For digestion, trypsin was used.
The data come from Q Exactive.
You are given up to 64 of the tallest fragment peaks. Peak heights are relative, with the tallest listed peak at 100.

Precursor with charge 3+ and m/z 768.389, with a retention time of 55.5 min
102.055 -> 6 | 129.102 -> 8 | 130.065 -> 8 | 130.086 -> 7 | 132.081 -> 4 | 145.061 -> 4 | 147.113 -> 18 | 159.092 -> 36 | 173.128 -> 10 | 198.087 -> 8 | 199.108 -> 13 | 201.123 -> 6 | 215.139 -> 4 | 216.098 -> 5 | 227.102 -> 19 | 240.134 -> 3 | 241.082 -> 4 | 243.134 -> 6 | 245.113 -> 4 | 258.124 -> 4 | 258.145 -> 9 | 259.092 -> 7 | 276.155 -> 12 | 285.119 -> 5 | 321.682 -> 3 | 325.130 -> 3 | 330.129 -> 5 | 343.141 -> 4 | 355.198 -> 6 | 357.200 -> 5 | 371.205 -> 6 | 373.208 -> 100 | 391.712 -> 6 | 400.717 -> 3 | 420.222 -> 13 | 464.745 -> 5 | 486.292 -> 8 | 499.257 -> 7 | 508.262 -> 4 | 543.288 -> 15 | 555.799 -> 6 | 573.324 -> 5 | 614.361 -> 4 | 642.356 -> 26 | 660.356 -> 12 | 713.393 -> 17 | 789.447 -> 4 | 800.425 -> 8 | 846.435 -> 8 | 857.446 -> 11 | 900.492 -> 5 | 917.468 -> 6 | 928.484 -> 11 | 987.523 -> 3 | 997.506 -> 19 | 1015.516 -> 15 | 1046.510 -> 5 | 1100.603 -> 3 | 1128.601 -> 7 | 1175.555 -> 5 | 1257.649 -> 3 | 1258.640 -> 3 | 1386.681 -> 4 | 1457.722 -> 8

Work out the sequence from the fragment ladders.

Charge 3+ and m/z 768.389 put the neutral mass of the precursor at 2302.145 Da.

y ladder from the C-terminus, baseline water + proton = 19.018:
y1 147.113: +128.095 = K
y2 276.155: +129.042 = E
y3 373.208: +97.053 = P
y4 486.292: +113.084 = L/I
y5 573.324: +87.032 = S
y6 660.356: +87.032 = S
y7 846.435: +186.079 = W
y8 917.468: +71.033 = A
y9 1046.510: +129.042 = E
y10 1175.555: +129.045 = E
Step from the last y ion to MH+: 1127.60 = a gap that this step does not resolve

b series | from N-terminus | start H+ (1.007):
b? 371.205: +370.198 = a gap that this step does not resolve
b? 543.288: +172.083 = possibly A + T (order not shown)
b? 642.356: +99.068 = V
b? 713.393: +71.037 = A
b? 800.425: +87.032 = S
b? 857.446: +57.021 = G
b? 928.484: +71.038 = A
b? 1015.516: +87.032 = S
b? 1128.601: +113.085 = L/I
b? 1257.649: +129.048 = E
b? 1386.681: +129.032 = E
b? 1457.722: +71.041 = A

Reading, N- to C-terminus: <gap 370.198><gap 172.083>VASGASLEEAWSSLPEK (unresolved stretches are given as masses). I and L are not distinguished.

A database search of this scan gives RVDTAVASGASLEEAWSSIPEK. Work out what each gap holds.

RVD accounts for the 370.198 gap (calc. 370.196).
TA accounts for the 172.083 gap (calc. 172.085).
Its calculated mass is 2302.144 Da, and the precursor gives 2302.145.

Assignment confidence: 99%
Annotated peaks: immonium E 102.055; y1-H2O 129.102; y1-NH3 130.086; SG internal 145.061; y1 147.113; immonium W 159.092; SL-CO internal 173.128; ASG-H2O internal 198.087; PE-CO internal 199.108; SL internal 201.123; LE-CO internal 215.139; ASG internal 216.098; PE internal 227.102; EE-H2O internal 241.082; LE internal 243.134; AW internal 258.124; y2-H2O 258.145; EE internal 259.092; y2 276.155; b6^2+ 321.682; EEA internal 330.129; y3-H2O 355.198; b7^2+ 357.200; b3 371.205; y3 373.208; b8-H2O^2+ 391.712; b8^2+ 400.717; b9-H2O^2+ 420.222; b10^2+ 464.745; y4 486.292; b11-H2O^2+ 499.257; b11^2+ 508.262; b5 543.288; b12-H2O^2+ 555.799; y5 573.324; a6 614.361; b6 642.356; y6 660.356; b7 713.393; b8 800.425; y7 846.435; b9 857.446; a10 900.492; y8 917.468; b10 928.484; a11 987.523; b11-H2O 997.506; b11 1015.516; y9 1046.510; a12 1100.603; b12 1128.601; y10 1175.555; b13 1257.649; b14 1386.681; b15 1457.722